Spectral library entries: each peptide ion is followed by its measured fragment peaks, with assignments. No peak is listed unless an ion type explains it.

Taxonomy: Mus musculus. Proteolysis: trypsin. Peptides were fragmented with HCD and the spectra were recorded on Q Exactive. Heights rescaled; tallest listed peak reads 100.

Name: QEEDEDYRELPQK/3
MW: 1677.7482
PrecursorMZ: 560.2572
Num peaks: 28
129.102 71 y1-H2O
130.086 44 y1-NH3
136.075 26 imm(Y)
147.112 63 y1
226.119 29 internal PQ
227.066 12 internal ED-H2O
230.113 13 a2
240.097 22 b2-H2O
241.081 47 b2-NH3
245.076 19 internal ED
258.107 12 b2
258.145 24 y2-NH3
355.199 13 y3-NH3
372.224 48 y3
467.260 100 y7++
484.167 15 b4-H2O
524.774 27 y8++
554.253 74 precursor-H2O+++
580.288 21 y9-H2O++
588.723 27 b9-H2O++
589.294 31 y9++
645.266 31 b10-H2O++
645.768 48 b10-H2O++ iso1
646.808 44 y10++
702.325 33 y11-H2O++
711.327 43 y11++
728.237 39 b6-H2O
757.815 17 b12-H2O++
Certainty: secure, 99%

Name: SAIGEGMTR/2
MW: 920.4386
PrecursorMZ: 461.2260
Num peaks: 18
84.045 4 imm(E-H2O)
86.097 100 imm(L/I)
102.055 2 imm(E)
104.053 5 imm(M)
131.081 19 a2
141.066 1 b2-H2O
157.108 1 y1-H2O
158.092 2 y1-NH3
159.076 17 b2
175.119 9 y1
244.092 1 internal GEG
272.162 2 b3
276.166 1 y2
382.189 2 y7++
464.231 9 y4
593.271 4 y5
650.291 32 y6
763.376 7 y7
Certainty: secure, 99%

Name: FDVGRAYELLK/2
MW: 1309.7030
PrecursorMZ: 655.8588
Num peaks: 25
101.108 4 imm(K)
102.056 5 imm(E)
120.081 66 imm(F)
129.102 66 y1-H2O
130.086 61 y1-NH3
136.076 18 imm(Y)
147.113 100 y1
157.097 5 internal VG
235.107 5 a2
260.197 48 y2
263.102 14 b2
344.161 5 b3-H2O
373.279 14 y3
469.723 10 b8++
524.811 69 y9++
575.300 4 b5
646.859 4 precursor-H2O++
791.389 4 b7-H2O
809.395 7 b7
910.442 8 a8
938.436 54 b8
1023.526 11 a9
1051.521 53 b9
1136.611 14 a10
1164.609 35 b10
Certainty: secure, 99%

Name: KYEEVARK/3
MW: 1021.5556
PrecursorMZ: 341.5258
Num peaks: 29
72.082 36 imm(V)
84.045 14 imm(E-H2O)
84.081 100 imm(K-NH3)
101.108 3 a1
102.055 14 imm(E)
112.087 3 imm(R-NH3)
129.103 24 y1-H2O
130.087 6 y1-NH3
136.076 30 imm(Y)
147.113 7 y1
187.630 2 y3++
237.164 10 y4++
275.139 3 b2-NH3
292.167 2 b2
292.679 3 y5-H2O++
303.215 4 y2
335.851 20 precursor-NH3+++
357.196 3 y6-H2O++
366.205 2 y6++
374.251 29 y3
403.195 3 b3-H2O
404.182 4 b3-NH3
422.154 3 internal YEE
439.228 3 y7-NH3++
447.738 12 y7++
473.322 7 y4
533.225 5 b4-NH3
602.362 12 y5
731.401 4 y6
Certainty: secure, 99%